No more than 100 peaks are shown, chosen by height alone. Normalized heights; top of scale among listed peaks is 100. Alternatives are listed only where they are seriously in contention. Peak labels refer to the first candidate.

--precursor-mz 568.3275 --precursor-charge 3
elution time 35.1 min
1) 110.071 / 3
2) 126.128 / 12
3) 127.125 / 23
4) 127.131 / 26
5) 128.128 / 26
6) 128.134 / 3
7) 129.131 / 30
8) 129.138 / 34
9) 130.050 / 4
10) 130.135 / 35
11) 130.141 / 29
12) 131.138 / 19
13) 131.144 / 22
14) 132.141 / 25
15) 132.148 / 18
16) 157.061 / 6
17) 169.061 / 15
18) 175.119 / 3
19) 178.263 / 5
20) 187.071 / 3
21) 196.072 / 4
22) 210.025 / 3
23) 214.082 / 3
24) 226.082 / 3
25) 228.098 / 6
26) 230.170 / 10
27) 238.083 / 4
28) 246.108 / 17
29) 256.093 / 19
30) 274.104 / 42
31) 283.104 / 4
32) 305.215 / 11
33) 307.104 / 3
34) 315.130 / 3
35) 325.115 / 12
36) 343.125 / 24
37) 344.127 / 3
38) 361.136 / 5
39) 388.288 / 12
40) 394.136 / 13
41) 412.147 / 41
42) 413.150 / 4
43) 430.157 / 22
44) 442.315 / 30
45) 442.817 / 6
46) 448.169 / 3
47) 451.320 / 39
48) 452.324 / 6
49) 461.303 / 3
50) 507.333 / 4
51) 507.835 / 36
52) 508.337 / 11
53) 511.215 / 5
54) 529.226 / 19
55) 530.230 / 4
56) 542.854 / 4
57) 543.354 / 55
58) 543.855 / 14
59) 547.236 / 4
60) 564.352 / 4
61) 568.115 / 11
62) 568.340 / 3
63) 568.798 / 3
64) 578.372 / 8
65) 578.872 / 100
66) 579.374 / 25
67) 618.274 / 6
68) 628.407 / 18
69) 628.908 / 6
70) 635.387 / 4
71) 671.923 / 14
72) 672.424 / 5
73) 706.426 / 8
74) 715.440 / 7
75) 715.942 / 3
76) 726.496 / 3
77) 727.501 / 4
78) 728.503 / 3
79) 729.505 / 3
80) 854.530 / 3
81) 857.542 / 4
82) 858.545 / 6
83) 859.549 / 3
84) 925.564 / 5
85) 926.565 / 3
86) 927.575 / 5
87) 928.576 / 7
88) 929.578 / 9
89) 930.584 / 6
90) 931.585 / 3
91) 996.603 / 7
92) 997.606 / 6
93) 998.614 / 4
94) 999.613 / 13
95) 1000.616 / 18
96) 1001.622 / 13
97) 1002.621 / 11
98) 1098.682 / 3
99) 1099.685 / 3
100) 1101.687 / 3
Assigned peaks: 451.320 (y1) | 442.315 (y2^2) | 507.835 (y3^2) | 543.354 (y4^2) | 578.872 (y5^2) | 628.407 (y6^2) | 671.923 (y7^2) | 715.440 (y8^2) | 187.071 (b2) | 274.104 (b3) | 361.136 (b4) | 448.169 (b5) | 547.236 (b6) | 618.274 (b7) | 169.061 (b2-H2O) | 256.093 (b3-H2O) | 343.125 (b4-H2O) | 430.157 (b5-H2O) | 529.226 (b6-H2O) | 246.108 (a3) | 564.352 (int MK[TMTpro]) | 635.387 (int AMK[TMTpro]) | 706.426 (int AAMK[TMTpro]) | 305.215 (intact tag) | 126.128 (tag reporter) | 127.125 (tag reporter) | 127.131 (tag reporter) | 128.128 (tag reporter) | 128.134 (tag reporter) | 129.131 (tag reporter) | 129.138 (tag reporter) | 130.135 (tag reporter) | 130.141 (tag reporter) | 131.138 (tag reporter) | 131.144 (tag reporter) | 132.141 (tag reporter) | 132.148 (tag reporter) | 344.127 (b4-H2O 13C) | 442.817 (y2^2 13C) | 452.324 (y1 13C) | 508.337 (y3^2 13C) | 530.230 (b6-H2O 13C) | 543.855 (y4^2 13C) | 579.374 (y5^2 13C) | 628.908 (y6^2 13C) | 672.424 (y7^2 13C) | 715.942 (y8^2 13C)
Candidate peptides: {"[Acetyl]-SGSSSVAAMK[TMTpro]K[TMTpro]": "secure"}
Theoretical neutral mass: 1701.9581 Da
Cleavages seen: 9 of 10
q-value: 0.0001
Protein match: Guanine nucleotide-binding protein G(I)/G(S)/G(O) subunit gamma-5 (Gng5, Q80SZ7)
Residues: 2-12
Protein's organism: Mus musculus

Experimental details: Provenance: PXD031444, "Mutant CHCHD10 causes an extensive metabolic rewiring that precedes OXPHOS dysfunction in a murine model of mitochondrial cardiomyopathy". This one is from Mus musculus. Conditions of this sample: material: heart. Protease: trypsin. Data were collected with HCD fragmentation on Orbitrap Fusion Lumos.